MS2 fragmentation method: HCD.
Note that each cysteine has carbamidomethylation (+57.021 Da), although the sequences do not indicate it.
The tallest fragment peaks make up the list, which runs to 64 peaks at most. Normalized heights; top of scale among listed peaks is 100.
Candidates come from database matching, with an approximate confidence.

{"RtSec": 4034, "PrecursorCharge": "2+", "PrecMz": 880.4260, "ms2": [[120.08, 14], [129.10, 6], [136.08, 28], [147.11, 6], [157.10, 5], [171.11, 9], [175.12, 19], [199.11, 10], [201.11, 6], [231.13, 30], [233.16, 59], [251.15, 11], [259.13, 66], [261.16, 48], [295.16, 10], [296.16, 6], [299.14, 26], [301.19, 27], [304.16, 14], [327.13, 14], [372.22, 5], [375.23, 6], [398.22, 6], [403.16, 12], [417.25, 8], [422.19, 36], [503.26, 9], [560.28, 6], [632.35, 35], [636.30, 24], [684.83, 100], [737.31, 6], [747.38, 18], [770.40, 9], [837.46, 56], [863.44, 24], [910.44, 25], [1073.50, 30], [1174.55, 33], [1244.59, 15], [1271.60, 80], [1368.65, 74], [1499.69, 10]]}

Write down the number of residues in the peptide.
The peptide is 14 residues long.

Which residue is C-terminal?
Arginine, written R.

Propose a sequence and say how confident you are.
LFMPPTYYDAWSLR, probability 99%

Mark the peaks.
y1 175.12 | y3 375.23 | y5 632.35 | y6 747.38 | y7 910.44 | y8 1073.50 | y9 1174.55 | y10 1271.60 | y10++ 636.30 | y11 1368.65 | y11++ 684.83 | y12 1499.69 | b2 261.16 | a2 233.16 | PT-CO internal 171.11 | PT internal 199.11 | PPT internal 296.16 | YY-CO internal 299.14 | YY internal 327.13 | PPTYYD internal 737.31 | Imm-F 120.08 | Imm-Y 136.08

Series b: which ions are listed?
b2.

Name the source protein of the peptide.
Annexin A7 (ANXA7, P20073), residues 254 to 267.